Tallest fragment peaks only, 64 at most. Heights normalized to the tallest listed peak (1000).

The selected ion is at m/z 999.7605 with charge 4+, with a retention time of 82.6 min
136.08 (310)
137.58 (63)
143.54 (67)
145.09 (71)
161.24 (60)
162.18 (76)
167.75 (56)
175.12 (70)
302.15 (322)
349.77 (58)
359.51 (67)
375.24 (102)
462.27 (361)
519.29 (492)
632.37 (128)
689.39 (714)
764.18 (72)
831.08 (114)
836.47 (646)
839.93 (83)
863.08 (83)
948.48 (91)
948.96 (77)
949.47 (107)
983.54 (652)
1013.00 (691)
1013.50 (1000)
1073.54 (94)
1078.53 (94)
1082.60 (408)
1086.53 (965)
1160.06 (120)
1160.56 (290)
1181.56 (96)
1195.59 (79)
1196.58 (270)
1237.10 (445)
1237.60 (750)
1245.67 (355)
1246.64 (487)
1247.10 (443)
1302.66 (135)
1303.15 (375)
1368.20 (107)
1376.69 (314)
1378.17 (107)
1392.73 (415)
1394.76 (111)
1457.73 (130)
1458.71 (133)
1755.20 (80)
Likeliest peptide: not identified

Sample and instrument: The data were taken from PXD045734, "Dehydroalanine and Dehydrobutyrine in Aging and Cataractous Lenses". Organism(s): Homo sapiens. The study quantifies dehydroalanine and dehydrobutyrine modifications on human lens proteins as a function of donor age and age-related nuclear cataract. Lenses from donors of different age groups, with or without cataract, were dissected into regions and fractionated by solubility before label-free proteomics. Cleavage enzyme: trypsin. Spectra from Q Exactive, fragmentation method HCD.